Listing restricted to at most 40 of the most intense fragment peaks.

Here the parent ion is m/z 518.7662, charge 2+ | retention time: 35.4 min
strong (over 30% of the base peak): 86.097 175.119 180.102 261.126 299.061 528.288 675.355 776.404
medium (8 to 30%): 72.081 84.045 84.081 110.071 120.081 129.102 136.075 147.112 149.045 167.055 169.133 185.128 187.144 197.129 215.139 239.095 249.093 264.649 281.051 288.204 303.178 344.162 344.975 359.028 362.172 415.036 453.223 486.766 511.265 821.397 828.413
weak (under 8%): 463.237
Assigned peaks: 84.045: imm Q-NH3; 86.097: imm L/I; 120.081: imm F; 175.119: y1; 197.129: b2-CH4SO; 261.126: b2; 264.649: y4++; 303.178: y2; 344.162: b3-H2O; 362.172: b3; 453.223: y7-H2O++; 486.766: parent-CH4SO++; 511.265: y4-NH3; 528.288: y4; 675.355: y5; 776.404: y6
Sequences that fit:
1. IM(ox)TFPQQR (99%)
Modifications: oxidation on M2; Calculated monoisotopic mass: 1035.5172 Da; Intensity explained: 48%; Backbone bonds with an ion: 5 of 7; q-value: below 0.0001; From protein: sn-1-specific diacylglycerol lipase ABHD11 (Abhd11, Q8K4F5); Protein positions: 238-245; Species: Mus musculus; Observed mass: 1035.518 Da; Order taken from the database: I1-M2, P5-Q6

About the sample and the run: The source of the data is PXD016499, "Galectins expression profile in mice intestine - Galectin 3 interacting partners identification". In terms of species, the sample is from Mus musculus. The proteins underwent trypsin digestion. The fragments were produced by HCD.